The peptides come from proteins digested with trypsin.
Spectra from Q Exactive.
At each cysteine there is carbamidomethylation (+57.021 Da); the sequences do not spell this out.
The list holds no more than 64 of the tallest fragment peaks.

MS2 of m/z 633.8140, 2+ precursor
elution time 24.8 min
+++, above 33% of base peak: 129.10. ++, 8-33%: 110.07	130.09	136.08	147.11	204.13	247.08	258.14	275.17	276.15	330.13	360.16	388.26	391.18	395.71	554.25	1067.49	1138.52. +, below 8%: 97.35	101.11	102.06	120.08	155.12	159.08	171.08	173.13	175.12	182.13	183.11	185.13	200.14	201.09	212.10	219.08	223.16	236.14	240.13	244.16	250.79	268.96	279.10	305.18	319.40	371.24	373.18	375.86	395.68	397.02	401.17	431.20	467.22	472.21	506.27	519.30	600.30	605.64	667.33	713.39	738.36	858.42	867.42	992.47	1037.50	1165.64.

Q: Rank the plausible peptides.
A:
1. KAAEEALYN[Deamidated]EK (prob. 99%)

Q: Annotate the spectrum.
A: {"129.10": "y_1-H2O+", "276.15": "y_2+", "258.14": "y_2-H2O+", "1067.49": "y_9+", "1138.52": "y_10+", "554.25": "y_4+", "136.08": "imm(Y)", "147.11": "y_1+", "391.18": "y_3+", "130.09": "y_1-NH3+", "330.13": "int(AEE)", "867.42": "y_7+", "738.36": "y_6+", "101.11": "a_1+", "401.17": "int(AAEE)", "713.39": "b_7+", "667.33": "y_5+", "600.30": "b_6+", "102.06": "imm(E)", "200.14": "b_2+", "373.18": "y_3-H2O+", "183.11": "b_2-NH3+", "182.13": "b_2-H2O+"}

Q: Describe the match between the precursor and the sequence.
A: Since the calculated m/z is 633.8143, the error works out to -0.4 ppm.

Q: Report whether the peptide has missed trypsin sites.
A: Total missed: 1 (after K1).

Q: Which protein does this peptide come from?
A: Treponemal membrane protein B (tmpB, P29720, Treponema phagedenis), residues 285 to 295 (not unique: other genes encoding it, 1).

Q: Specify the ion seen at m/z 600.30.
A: m/z 600.30 corresponds to b_6+, i.e. the first 6 residues (KAAEEA), charge 1+.